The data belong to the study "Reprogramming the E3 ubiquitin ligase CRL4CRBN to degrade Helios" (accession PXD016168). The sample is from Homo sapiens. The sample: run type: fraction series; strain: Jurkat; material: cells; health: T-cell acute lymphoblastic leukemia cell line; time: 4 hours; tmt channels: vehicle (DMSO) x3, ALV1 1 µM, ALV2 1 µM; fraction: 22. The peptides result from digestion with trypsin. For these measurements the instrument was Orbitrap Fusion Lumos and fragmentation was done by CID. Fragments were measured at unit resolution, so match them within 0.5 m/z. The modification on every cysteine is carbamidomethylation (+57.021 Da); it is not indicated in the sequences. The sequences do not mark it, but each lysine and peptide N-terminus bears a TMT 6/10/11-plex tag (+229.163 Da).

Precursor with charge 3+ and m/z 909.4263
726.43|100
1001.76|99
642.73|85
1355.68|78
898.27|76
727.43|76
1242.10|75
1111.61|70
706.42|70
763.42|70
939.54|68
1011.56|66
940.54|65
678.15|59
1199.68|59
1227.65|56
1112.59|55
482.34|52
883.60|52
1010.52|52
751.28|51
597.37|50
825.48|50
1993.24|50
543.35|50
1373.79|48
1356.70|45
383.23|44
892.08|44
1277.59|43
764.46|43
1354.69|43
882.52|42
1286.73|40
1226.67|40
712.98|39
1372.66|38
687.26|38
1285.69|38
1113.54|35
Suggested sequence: QANYGFSNDGASSSTANVEDVHAR
Assignment confidence: 99%
Not ruled out: none found
Modified residues: only the fixed ones; Chemical formula: C110[13C]4H173N34[15N]O43; Mass error: +1.5 ppm; Matched intensity: 43%; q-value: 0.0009; Protein match: 17S U2 SnRNP complex component HTATSF1 (HTATSF1, O43719); Residues: 72-95; Precursor neutral mass: 2725.257 Da; Stretches of unproven order: Q1-N3, F6-D9, G10-A11, S13-T15, H22-R24
Peak annotations:
726.43|100 y6
1001.76|99 unassigned
642.73|85 unassigned
1355.68|78 unassigned
898.27|76 unassigned
727.43|76 unassigned
1242.10|75 unassigned
1111.61|70 y10 or b8
706.42|70 b4
763.42|70 b5
939.54|68 y8
1011.56|66 unassigned
940.54|65 unassigned
678.15|59 unassigned
1199.68|59 unassigned
1227.65|56 unassigned
1112.59|55 unassigned
482.34|52 y4
883.60|52 unassigned
1010.52|52 y9
751.28|51 y15++
597.37|50 y5
825.48|50 y7
1993.24|50 unassigned
543.35|50 b3
1373.79|48 unassigned
1356.70|45 unassigned
383.23|44 y3
892.08|44 unassigned
1277.59|43 unassigned
764.46|43 b5 13C
1354.69|43 b11
882.52|42 unassigned
1286.73|40 unassigned
1226.67|40 b9
712.98|39 unassigned
1372.66|38 y13
687.26|38 y13++
1285.69|38 y12
1113.54|35 unassigned